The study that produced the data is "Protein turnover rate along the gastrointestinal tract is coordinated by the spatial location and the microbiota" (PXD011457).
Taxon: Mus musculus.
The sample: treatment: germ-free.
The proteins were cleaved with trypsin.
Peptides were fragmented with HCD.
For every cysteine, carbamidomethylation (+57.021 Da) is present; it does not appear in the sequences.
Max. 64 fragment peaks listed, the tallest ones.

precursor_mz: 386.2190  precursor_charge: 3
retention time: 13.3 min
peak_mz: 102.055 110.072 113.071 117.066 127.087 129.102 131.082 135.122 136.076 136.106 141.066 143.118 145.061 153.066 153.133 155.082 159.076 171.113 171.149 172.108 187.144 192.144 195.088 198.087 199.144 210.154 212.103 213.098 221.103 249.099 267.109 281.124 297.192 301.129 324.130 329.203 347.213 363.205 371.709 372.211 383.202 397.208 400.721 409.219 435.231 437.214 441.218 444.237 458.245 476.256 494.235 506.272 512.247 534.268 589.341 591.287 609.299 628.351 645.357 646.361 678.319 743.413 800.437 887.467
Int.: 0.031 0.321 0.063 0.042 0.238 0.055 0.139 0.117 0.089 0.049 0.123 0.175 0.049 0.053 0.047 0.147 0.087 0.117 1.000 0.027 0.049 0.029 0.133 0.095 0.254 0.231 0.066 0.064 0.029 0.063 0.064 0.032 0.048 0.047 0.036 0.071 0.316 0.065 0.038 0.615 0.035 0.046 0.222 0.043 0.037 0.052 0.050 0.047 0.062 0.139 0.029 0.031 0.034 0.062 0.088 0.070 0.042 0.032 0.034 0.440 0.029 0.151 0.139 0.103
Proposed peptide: VVASGPGLEHGK(+6)
Match confidence: 99%
Chemical formula: C44[13C]6H83N15O16
Calculated monoisotopic mass: 1155.6344 Da
Precursor error: +0.7 ppm
Bond coverage: 10 of 11
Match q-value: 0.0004
From protein: Filamin-B (Flnb, Q80X90)
Position in protein: 1136-1147
Neutral mass: 1155.635 Da
Fragment ions:
y1 +K(+6): 153.13
y2 +G: 210.15
y3 +H: 347.21
y4 +E: 476.26
y5 +L: 589.34
y6 +G: 646.36
y7 +P: 743.41
y7++: 372.21
y8 +G: 800.44
y8++: 400.72
y9 +S: 887.47
y9++: 444.24
b2 +VV: 199.14
y1-H2O: 135.12
y1-NH3: 136.11
y2-H2O: 192.14
y3-H2O: 329.20
y4-H2O: 458.25
y6-H2O: 628.35
y7-H2O++: 363.21
y9-H2O++: 435.23
a2: 171.15
int SG-CO: 117.07
int GP-CO: 127.09
int AS-CO: 131.08
int AS-H2O: 141.07
int VA-CO: 143.12
int SG: 145.06
int GP: 155.08
int AS: 159.08
int VA: 171.11
int HG: 195.09
int GPG: 212.10
int EH-H2O: 249.10
int EH: 267.11
int EHG: 324.13
int PGLE: 397.21
int GLEH: 437.21
int PGLEH: 534.27
int PGLEHG: 591.29
immonium E: 102.06
immonium H: 110.07